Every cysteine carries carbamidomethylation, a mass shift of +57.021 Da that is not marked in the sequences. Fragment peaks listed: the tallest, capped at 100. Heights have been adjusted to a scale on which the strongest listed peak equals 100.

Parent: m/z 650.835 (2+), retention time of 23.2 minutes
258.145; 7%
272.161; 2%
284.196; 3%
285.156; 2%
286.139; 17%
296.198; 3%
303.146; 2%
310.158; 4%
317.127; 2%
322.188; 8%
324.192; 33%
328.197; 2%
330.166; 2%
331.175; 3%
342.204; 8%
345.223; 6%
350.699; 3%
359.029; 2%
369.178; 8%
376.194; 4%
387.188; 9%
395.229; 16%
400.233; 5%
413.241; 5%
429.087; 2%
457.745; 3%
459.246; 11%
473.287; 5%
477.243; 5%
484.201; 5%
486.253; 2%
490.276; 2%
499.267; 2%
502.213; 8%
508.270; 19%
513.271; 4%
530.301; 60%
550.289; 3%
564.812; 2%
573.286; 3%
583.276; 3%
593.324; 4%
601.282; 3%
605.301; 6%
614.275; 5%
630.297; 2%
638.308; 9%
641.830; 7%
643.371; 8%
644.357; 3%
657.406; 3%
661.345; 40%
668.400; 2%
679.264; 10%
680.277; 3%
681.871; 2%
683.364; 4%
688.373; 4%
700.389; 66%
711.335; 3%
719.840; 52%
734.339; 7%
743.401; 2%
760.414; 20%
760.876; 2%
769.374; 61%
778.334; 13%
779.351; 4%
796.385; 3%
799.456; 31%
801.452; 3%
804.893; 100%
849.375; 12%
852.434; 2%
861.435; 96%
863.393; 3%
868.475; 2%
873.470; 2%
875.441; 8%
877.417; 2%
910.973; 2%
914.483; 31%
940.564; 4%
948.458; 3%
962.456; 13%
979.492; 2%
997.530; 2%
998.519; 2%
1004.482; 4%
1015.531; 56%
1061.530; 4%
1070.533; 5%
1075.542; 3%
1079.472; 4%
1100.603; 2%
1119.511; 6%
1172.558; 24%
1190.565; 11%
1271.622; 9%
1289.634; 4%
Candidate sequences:
1. DGITDVGLAHFR, probability 0.99
Chemical formula: C57H89N17O18 | Calculated mass: 1299.6571 Da | Explained intensity: 30% | Bonds covered: 9 of 11 | Source protein: Restriction/modification enzyme (MXAN_1808, Q1DBB9) | Residues: 1439-1450 | Observed mass: 1299.655 Da
Peak labels: 258.145 is a3, 272.161 is internal GIT, 286.139 is b3, 322.188 is y2, 330.166 is internal ITD, 350.699 is y6++, 369.178 is b4-H2O, 387.188 is b4, 400.233 is y7++, 457.745 is y8++, 459.246 is y3, 484.201 is b5-H2O, 499.267 is y9-H2O++, 502.213 is b5, 508.270 is y9++, 564.812 is y10++, 573.286 is a6, 583.276 is b6-H2O, 593.324 is y11++, 601.282 is b6, 641.830 is prec-H2O++, 643.371 is y5, 683.364 is y6-NH3, 700.389 is y6, 799.456 is y7, 914.483 is y8, 979.492 is b10, 997.530 is y9-H2O, 1015.531 is y9

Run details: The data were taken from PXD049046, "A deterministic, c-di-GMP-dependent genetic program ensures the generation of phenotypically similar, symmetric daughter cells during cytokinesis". Biological source: Myxococcus xanthus. Sample details: material: cells; treatment: biotin 100 µM and cephalexin 35 µg/ml; time: 4 h; medium: 1% CTT liquid medium; extract: streptavidin enrichment of biotinylated proteins, on-bead tryptic digest. Proteins were subjected to digestion with trypsin. The peptide ions were fragmented by HCD; the mass spectrometer was Orbitrap Exploris 480.